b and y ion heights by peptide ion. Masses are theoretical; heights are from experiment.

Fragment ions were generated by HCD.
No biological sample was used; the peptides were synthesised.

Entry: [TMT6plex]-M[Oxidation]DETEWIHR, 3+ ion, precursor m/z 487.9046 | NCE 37
peak(156.593, 1200) (y2++)
peak(175.119, 7998) (y1)
peak(213.135, 700) (y3++)
peak(306.174, 500) (y4++)
peak(312.178, 8301) (y2)
peak(377.206, 1899) (b1)
peak(425.262, 9399) (y3)
peak(492.233, 5200) (b2)
peak(611.341, 10000) (y4)
peak(621.275, 3401) (b3)
peak(722.323, 2300) (b4)
peak(740.384, 3501) (y5)
peak(841.432, 1200) (y6)
peak(851.365, 2700) (b5)
peak(1037.445, 400) (b6)

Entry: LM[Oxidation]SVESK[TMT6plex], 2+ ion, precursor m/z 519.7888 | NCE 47
peak(261.127, 3201) (b2)
peak(348.159, 1300) (b3)
peak(376.276, 4900) (y1)
peak(463.308, 10000) (y2)
peak(592.350, 9199) (y3)
peak(691.419, 2400) (y4)
peak(778.451, 4500) (y5)

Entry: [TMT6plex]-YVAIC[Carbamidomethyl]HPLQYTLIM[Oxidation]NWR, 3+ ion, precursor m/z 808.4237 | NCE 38
peak(175.119, 1700) (y1)
peak(361.198, 700) (y2)
peak(393.234, 2600) (b1)
peak(475.241, 900) (y3)
peak(487.260, 4399) (b6++)
peak(492.302, 3000) (b2)
peak(535.786, 900) (b7++)
peak(563.339, 8599) (b3)
peak(592.328, 2100) (b8++)
peak(622.277, 500) (y4)
peak(656.358, 2100) (b9++)
peak(676.423, 8101) (b4)
peak(735.361, 600) (y5)
peak(737.889, 500) (b10++)
peak(788.413, 500) (b11++)
peak(836.454, 10000) (b5)
peak(844.955, 200) (b12++)
peak(848.445, 600) (y6)
peak(949.492, 1000) (y7)
peak(973.513, 2300) (b6)
peak(1112.556, 900) (y8)
peak(1240.614, 700) (y9)
peak(1353.698, 200) (y10)
peak(1450.751, 300) (y11)

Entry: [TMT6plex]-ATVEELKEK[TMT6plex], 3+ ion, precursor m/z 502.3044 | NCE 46
peak(301.207, 3601) (b1)
peak(317.210, 500) (y3++)
peak(376.276, 7798) (y1)
peak(402.255, 8501) (b2)
peak(501.323, 6099) (b3)
peak(505.318, 10000) (y2)
peak(630.366, 8501) (b4)
peak(633.413, 2700) (y3)
peak(746.497, 400) (y4)
peak(759.409, 3501) (b5)
peak(872.493, 200) (b6)

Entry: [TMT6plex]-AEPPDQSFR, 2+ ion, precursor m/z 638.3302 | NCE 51
peak(175.119, 6099) (y1)
peak(301.207, 7100) (b1)
peak(322.187, 1300) (y2)
peak(409.219, 900) (y3)
peak(430.250, 10000) (b2)
peak(527.303, 2800) (b3)
peak(537.278, 4399) (y4)
peak(652.305, 400) (y5)
peak(739.382, 1400) (b5)
peak(749.358, 600) (y6)
peak(846.410, 1300) (y7)

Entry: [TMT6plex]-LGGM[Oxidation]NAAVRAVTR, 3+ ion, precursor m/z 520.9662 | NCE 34
peak(175.119, 10000) (y1)
peak(276.167, 1158) (y2)
peak(301.690, 421) (y5++)
peak(343.254, 2316) (b1)
peak(351.224, 632) (y6++)
peak(375.235, 1158) (y3)
peak(386.743, 842) (y7++)
peak(400.276, 947) (b2)
peak(422.262, 947) (y8++)
peak(446.272, 5054) (y4)
peak(457.297, 5264) (b3)
peak(479.283, 3684) (y9++)
peak(558.313, 316) (b9++)
peak(593.832, 421) (b10++)
peak(602.373, 316) (y5)
peak(604.333, 2106) (b4)
peak(609.822, 632) (y12++)
peak(643.366, 526) (b11++)
peak(693.890, 632) (b12++)
peak(701.442, 211) (y6)
peak(718.376, 1685) (b5)
peak(772.479, 211) (y7)
peak(789.413, 316) (b6)
peak(860.450, 421) (b7)
peak(957.559, 105) (y9)
peak(1186.656, 211) (b10)